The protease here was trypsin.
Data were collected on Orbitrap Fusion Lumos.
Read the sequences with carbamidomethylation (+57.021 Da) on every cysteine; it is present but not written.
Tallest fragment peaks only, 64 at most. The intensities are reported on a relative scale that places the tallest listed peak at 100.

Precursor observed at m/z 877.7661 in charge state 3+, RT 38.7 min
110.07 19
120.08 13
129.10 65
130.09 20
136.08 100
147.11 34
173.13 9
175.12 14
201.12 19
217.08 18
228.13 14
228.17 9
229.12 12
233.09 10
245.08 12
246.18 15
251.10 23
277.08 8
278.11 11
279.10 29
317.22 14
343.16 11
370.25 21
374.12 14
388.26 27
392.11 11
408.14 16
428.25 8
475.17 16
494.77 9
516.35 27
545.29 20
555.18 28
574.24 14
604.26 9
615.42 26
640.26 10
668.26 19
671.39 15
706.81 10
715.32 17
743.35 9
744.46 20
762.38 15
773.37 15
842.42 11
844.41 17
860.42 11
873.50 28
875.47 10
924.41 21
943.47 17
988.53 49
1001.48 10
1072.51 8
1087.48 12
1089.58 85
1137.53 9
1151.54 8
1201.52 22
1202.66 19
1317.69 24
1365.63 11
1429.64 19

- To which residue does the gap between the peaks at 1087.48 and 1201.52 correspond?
  The observed gap, 114.04, agrees with the residue mass of asparagine (N), 114.04.

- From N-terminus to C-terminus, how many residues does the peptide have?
  The peptide is 22 residues long.

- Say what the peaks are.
  147.11: y1 +K, 246.18: y2 +V, 317.22: y3 +A, 388.26: y4 +A, 516.35: y5 +K, 615.42: y6 +V, 744.46: y7 +E, 873.50: y8 +E, 988.53: y9 +D, 494.77: y9^2, 1089.58: y10 +T, 545.29: y10^2, 1202.66: y11 +I, 1317.69: y12 +D, 279.10: b2 +YD, 408.14: b3 +E, 555.18: b4 +M(ox), 668.26: b5 +L, 924.41: b7 +KQ, 1087.48: b8 +Y, 1201.52: b9 +N, 1429.64: b11 +LD, 715.32: b11^2, 129.10: y1-18, 130.09: y1-17, 228.17: y2-18, 370.25: y4-18, 428.25: y8-18^2, 604.26: b5-64, 860.42: b7-64, 1137.53: b9-64, 1365.63: b11-64, 706.81: b11-17^2, 251.10: a2, 640.26: a5, 201.12: internal LD-28, 217.08: internal TD, 228.13: internal NL, 229.12: internal LD, 245.08: internal DE, 277.08: internal EM(ox), 278.11: internal YN, 343.16: internal NLD, 374.12: internal DEE, 392.11: internal DEM(ox), 475.17: internal TDEE, 136.08: Imm-Y

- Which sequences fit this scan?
  YDEM(ox)LKQYNLDITDEEVKAAVK
Match confidence: firm